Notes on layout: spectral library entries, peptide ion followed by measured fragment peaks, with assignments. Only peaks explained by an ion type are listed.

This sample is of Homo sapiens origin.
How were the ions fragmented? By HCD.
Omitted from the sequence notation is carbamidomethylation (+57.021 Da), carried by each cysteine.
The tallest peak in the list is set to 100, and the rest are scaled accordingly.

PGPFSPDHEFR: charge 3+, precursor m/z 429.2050
110.0721 21 imm(H)
120.0815 25 imm(F)
127.0873 61 a2
155.0821 100 b2
158.0930 2 y1-NH3
175.1198 20 y1
185.0927 2 internal-SP
207.1135 7 internal-FS-CO
213.0878 8 internal-PD
217.1344 54 internal-PF-CO
235.1082 11 internal-FS
245.1294 36 internal-PF
249.0995 2 internal-HE-H2O
252.1352 2 b3
267.1111 5 internal-HE
282.1099 5 internal-SPD-H2O
294.6495 17 y4++
300.1206 6 internal-SPD
302.1509 17 internal-GPF
314.1508 4 internal-PFS-H2O
322.1886 76 y2
332.1616 32 internal-PFS
350.1456 2 internal-PDH
377.8480 2 y9+++
389.1837 17 internal-GPFS
391.6833 2 y6-H2O++
399.2043 4 b4
400.6899 14 y6++
423.2045 7 precursor-H2O+++
433.2230 2 y3-H2O
435.2038 7 y7-H2O++
444.2065 19 y7++
451.2324 43 y3
468.2240 8 b5-H2O
479.1934 2 internal-PDHE
482.7188 2 b9++
486.2364 11 b5
508.7361 2 y8-H2O++
517.7448 6 y8++
544.2396 8 internal-PFSPD
557.2647 5 y9-H2O++
566.2718 24 y9++
585.7758 6 y10-H2O++
588.2915 74 y4
594.7783 28 y10++
698.3152 12 b7
703.3121 12 y5
800.3716 97 y6
869.3956 6 y7-H2O
887.4035 59 y7
1016.4681 2 y8-H2O
1034.4696 20 y8
Probability correct: 99%

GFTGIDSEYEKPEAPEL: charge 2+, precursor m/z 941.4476
120.0814 12 imm(F)
136.0762 6 imm(Y)
159.0768 3 internal-TG
169.0978 3 internal-AP
177.1026 22 a2
199.1084 19 internal-PE-CO
205.0979 19 b2
227.1035 60 internal-PE
243.1348 12 y2-H2O
249.1248 3 internal-FT
261.1467 3 y2
272.1621 4 internal-TGI
288.1349 8 b3-H2O
298.1418 19 internal-PEA
306.1455 14 b3
314.0990 3 internal-DSE-H2O
332.1112 3 internal-DSE
340.1887 8 y3-H2O
345.1564 37 b4-H2O
358.1986 100 y3
363.1681 21 b4
387.1888 17 internal-TGID
421.2098 2 internal-YEK
426.2372 15 internal-KPEA
429.2369 16 y4
448.2566 23 a5
458.2397 9 b5-H2O
476.2529 13 b5
495.1758 4 internal-DSEY
524.2345 3 internal-PEAPE
573.2718 7 b6-H2O
591.2745 3 b6
655.3319 36 y6
660.3058 3 b7-H2O
783.4243 27 y7
789.3530 7 b8-H2O
807.3554 7 b8
894.4553 3 y8-H2O
912.4751 14 y8
970.4255 2 b9
1075.5319 24 y9
1081.4482 2 b10-H2O
1204.5929 8 y10
1291.6200 14 y11
1389.6251 3 y12-NH3
1406.6372 36 y12
1524.6835 11 b14
1525.6985 12 b14 isotope
1576.7463 7 y14
Probability correct: 99%

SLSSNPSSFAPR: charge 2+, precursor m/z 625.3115
112.0869 4 imm(R-NH3)
120.0808 8 imm(F)
157.0604 8 internal-SS-H2O
173.1282 63 a2
175.0712 4 internal-SS
175.1187 17 y1
183.1122 2 b2-H2O
201.1230 36 b2
202.0814 1 internal-SN
212.1020 2 internal-NP
255.1443 4 y2-NH3
270.1449 6 b3-H2O
271.1036 4 internal-SSN-H2O
272.1713 12 y2
288.1551 10 b3
289.1142 5 internal-SSN
343.2063 8 y3
357.1757 5 b4-H2O
381.2000 12 y7++
471.2199 5 b5-H2O
490.2782 6 y4
577.3090 9 y5
616.3083 5 precursor-H2O++
664.3344 8 y6
761.3928 100 y7
875.4353 14 y8
962.4634 12 y9
1049.4982 32 y10
Probability correct: 99%

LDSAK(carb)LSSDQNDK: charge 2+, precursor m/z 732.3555
101.0713 5 imm(Q)
129.1024 20 y1-H2O
130.0864 5 y1-NH3
147.1126 10 y1
159.0764 4 internal-SA
201.1235 9 a2
229.1180 23 b2
262.1396 8 y2
298.1393 9 b3-H2O
316.1502 15 b3
330.1776 10 internal-SAK(carb)
359.1923 4 a4
369.1765 18 b4-H2O
376.1817 10 y3
387.1874 10 b4
445.2050 6 y8-NH3++
487.2157 4 y4-NH3
504.2424 10 y4
539.2589 3 y9++
540.2703 4 b5-H2O
541.2617 19 b5-NH3
558.2896 9 b5
618.2953 4 y11++
654.3420 8 b6-NH3
671.3659 5 b6
706.2980 28 y6
723.3463 9 precursor-H2O++
723.8439 12 precursor-NH3++
775.3282 4 y7-H2O
776.3049 4 y7-NH3
793.3300 100 y7
888.4090 2 y8-H2O
906.4159 94 y8
1060.4985 14 y9-NH3
1077.5254 12 y9
1131.5176 4 y10-NH3
1148.5649 5 y10
1218.5609 6 y11-NH3
1235.5807 5 y11
1333.5854 2 y12-NH3
1334.5859 2 y12-NH3 isotope
1350.6162 2 y12
Probability correct: 99%